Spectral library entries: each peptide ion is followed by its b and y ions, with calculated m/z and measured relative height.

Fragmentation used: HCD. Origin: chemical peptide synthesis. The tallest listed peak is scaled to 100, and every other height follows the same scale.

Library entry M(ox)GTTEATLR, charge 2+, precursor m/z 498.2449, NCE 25
[205.064, 100] b2+
[690.378, 95] y6+
[460.288, 56] y4+
[589.330, 44] y5+
[791.426, 31] y7+
[306.112, 27] b3+
[389.251, 25] y3+
[848.447, 24] y8+
[175.119, 11] y1+
[288.203, 10] y2+
[345.693, 7] y6++
[536.202, 5] b5+
[407.159, 4] b4+
[396.217, 4] y7++
[607.239, 2] b6+
[708.287, 1] b7+
[295.169, 1] y5++
[821.371, 1] b8+

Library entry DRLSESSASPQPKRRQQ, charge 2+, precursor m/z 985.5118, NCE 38
[927.998, 100] y16++
[431.236, 35] y3+
[912.477, 25] b16++
[601.294, 25] b5+
[1158.539, 20] b11+
[848.448, 20] b15++
[272.135, 19] b2+
[849.948, 12] y15++
[685.368, 10] y12++
[933.427, 10] b9+
[1037.596, 7] y8+
[688.326, 6] b6+
[472.251, 6] b4+
[812.485, 6] y6+

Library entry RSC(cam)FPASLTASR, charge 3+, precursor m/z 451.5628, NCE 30
[551.240, 100] b4+
[434.236, 67] y4+
[634.352, 65] y6+
[404.171, 40] b3+
[719.329, 26] b6+
[333.188, 23] y3+
[806.361, 23] b7+
[547.320, 19] y5+
[705.389, 18] y7+
[175.119, 18] y1+
[324.650, 10] b5++
[802.442, 10] y8+
[202.589, 4] b3++
[919.445, 4] b8+
[276.123, 3] b4++
[262.151, 3] y2+

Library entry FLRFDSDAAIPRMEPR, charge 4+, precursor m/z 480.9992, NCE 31
[272.172, 100] y2+
[485.269, 81] y8++
[520.787, 80] y9++
[591.974, 69] y15+++
[393.208, 58] y6++
[554.279, 46] y14+++
[578.301, 34] y10++
[449.750, 31] y7++
[679.356, 15] b5+
[621.817, 15] y11++
[881.415, 15] b7+
[441.211, 10] b7++
[340.182, 9] b5++
[175.119, 8] y1+
[417.261, 7] b3+
[752.864, 6] y13++
[261.160, 5] b2+
[766.388, 5] b6+
[1023.489, 3] b9+
[952.452, 3] b8+
[383.698, 3] b6++
[564.329, 2] b4+
[209.134, 2] b3++
[262.474, 1] y6+++
[785.409, 1] y6+
[300.169, 1] y7+++
[344.682, 1] y5++
[401.214, 1] y3+
[282.668, 1] b4++
[347.527, 1] y9+++
[414.880, 1] y11+++

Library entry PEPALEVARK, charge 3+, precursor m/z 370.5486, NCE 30
[473.319, 100] y4+
[227.103, 92] b2+
[374.251, 80] y3+
[442.272, 71] y8++
[395.193, 69] b4+
[147.113, 68] y1+
[602.362, 67] y5+
[715.446, 50] y6+
[786.483, 35] y7+
[324.155, 24] b3+

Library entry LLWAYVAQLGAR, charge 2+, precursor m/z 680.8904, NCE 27
[877.489, 100] y8+
[948.526, 80] y9+
[615.357, 54] y6+
[714.426, 52] y7+
[1134.605, 49] y10+
[484.292, 26] b4+
[227.175, 22] b2+
[413.255, 20] b3+
[544.320, 19] y5+
[567.806, 17] y10++
[303.178, 12] y3+
[647.355, 10] b5+
[416.262, 9] y4+
[746.424, 6] b6+
[439.248, 5] y8++

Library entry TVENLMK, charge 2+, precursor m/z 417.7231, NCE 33
[634.323, 100] y5+
[147.113, 57] y1+
[201.123, 45] b2+
[278.153, 31] y2+
[733.391, 22] y6+
[505.280, 17] y4+
[391.237, 13] y3+

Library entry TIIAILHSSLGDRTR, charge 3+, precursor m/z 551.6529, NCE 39
[215.139, 100] b2+
[719.910, 95] y13++
[175.119, 90] y1+
[663.368, 86] y12++
[514.765, 58] y9++
[571.307, 57] y10++
[627.849, 47] y11++
[891.464, 34] y8+
[432.268, 30] y3+
[446.236, 22] y8++
[689.396, 16] b13++
[399.260, 13] b4+
[328.223, 13] b3+
[468.779, 9] b9++
[276.167, 8] y2+
[776.452, 8] y14++

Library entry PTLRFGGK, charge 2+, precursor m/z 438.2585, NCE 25
[778.457, 100] y7+
[677.409, 86] y6+
[199.108, 51] b2+
[147.113, 49] y1+
[408.224, 27] y4+
[729.404, 26] b7+
[389.732, 24] y7++
[204.134, 15] y2+
[672.383, 12] b6+
[468.293, 12] b4+
[261.156, 10] y3+
[365.206, 9] b7++

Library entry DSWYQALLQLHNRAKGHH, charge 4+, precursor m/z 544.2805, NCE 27
[595.992, 100] y15+++
[747.924, 52] y13++
[156.077, 42] y1+
[658.019, 36] y16+++
[541.638, 33] y14+++
[498.952, 25] y13+++
[535.292, 20] y9++
[599.321, 19] y10++
[655.863, 18] y11++
[712.405, 18] y12++
[203.066, 13] b2+
[811.953, 12] y14++
[389.146, 11] b3+
[478.750, 8] y8++
[475.272, 7] y12+++
[350.157, 5] y3+
[437.578, 5] y11+++
[410.220, 2] y7++
[293.136, 2] y2+

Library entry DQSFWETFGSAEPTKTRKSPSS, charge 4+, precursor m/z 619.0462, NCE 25
[716.873, 100] y14++
[744.031, 61] y20+++
[790.407, 60] y15++
[244.093, 43] b2+
[665.997, 35] y18+++
[840.931, 34] y16++
[527.274, 28] y15+++
[688.362, 23] y13++
[905.453, 21] y17++
[644.846, 16] y12++
[715.020, 16] y19+++
[106.050, 13] y1+
[544.807, 13] y10++
[609.328, 12] y11++
[998.492, 12] y18++
[560.957, 11] y16+++
[478.251, 9] y14+++
[331.125, 7] b3+
[894.363, 7] b7+
[603.971, 6] y17+++
[793.315, 5] b6+
[664.273, 4] b5+
[221.126, 4] y6+++
[459.244, 4] y13+++
[193.082, 3] y2+

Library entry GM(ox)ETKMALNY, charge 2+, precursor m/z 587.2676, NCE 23
[878.411, 100] b8+
[296.124, 78] y2+
[496.731, 55] b9++
[182.081, 53] y1+
[992.454, 45] b9+
[969.471, 44] y8+
[205.064, 35] b2+
[765.327, 35] b7+
[840.428, 18] y7+
[334.107, 14] b3+
[409.208, 12] y3+
[439.709, 11] b8++
[435.154, 10] b4+
[694.290, 9] b6+
[739.381, 7] y6+
[563.249, 5] b5+
[383.167, 4] b7++
[558.757, 4] y9++
[611.286, 4] y5+
[480.245, 4] y4+

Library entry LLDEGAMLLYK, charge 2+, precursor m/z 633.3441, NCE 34
[1039.513, 100] y9+
[795.443, 32] y7+
[227.175, 31] b2+
[924.486, 25] y8+
[310.176, 21] y2+
[423.260, 21] y3+
[147.113, 17] y1+
[730.344, 17] b7+
[536.344, 17] y4+
[1152.597, 15] y10+
[342.202, 14] b3+
[667.385, 12] y5+
[738.422, 6] y6+